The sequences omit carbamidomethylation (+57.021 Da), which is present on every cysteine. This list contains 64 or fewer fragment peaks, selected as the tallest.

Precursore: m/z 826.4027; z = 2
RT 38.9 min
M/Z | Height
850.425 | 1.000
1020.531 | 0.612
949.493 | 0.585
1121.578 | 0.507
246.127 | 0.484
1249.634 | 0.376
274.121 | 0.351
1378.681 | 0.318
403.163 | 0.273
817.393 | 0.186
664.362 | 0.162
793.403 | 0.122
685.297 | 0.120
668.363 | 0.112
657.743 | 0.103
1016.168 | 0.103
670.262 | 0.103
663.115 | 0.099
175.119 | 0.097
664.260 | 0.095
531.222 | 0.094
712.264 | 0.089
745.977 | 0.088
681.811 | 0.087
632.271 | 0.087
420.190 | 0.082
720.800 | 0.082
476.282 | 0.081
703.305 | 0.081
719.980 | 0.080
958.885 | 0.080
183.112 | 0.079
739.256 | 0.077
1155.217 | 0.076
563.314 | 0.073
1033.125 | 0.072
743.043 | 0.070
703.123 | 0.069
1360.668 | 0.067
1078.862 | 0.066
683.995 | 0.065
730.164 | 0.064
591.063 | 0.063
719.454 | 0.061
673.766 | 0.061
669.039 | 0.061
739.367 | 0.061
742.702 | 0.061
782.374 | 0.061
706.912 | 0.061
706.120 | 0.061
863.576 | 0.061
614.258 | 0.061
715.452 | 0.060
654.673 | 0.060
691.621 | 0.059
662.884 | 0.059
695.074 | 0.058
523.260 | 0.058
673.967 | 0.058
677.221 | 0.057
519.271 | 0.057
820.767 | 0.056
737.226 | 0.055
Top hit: CLEQTAVGETSSLTR [99%]
Elemental formula: C66H114N20O27S
Monoisotopic mass: 1650.7883 Da
Mass error: +1.5 ppm
Matched intensity: 65%
Bond coverage: 11 of 14
From protein: Uncharacterized protein (TGME49_314700, S8G2N0)
Residues: 749-763
Organism: Toxoplasma gondii
Measured neutral mass: 1650.791 Da
Matched peaks:
175.119: y1 +R
476.282: y4 +SLT
563.314: y5 +S
664.362: y6 +T
793.403: y7 +E
850.425: y8 +G
949.493: y9 +V
1020.531: y10 +A
1121.578: y11 +T
1249.634: y12 +Q
1378.681: y13 +E
274.121: b2 +CL
403.163: b3 +E
531.222: b4 +Q
632.271: b5 +T
703.305: b6 +A
1360.668: y13-H2O
614.258: b5-H2O
685.297: b6-H2O
246.127: a2
817.393: prec-H2O^2

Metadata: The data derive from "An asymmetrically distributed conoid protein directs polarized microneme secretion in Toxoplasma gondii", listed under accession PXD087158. The analysed material came from Toxoplasma gondii ME49. The sample: extract: streptavidin enrichment of biotinylated proteins, in-gel tryptic digest. The protease here was trypsin.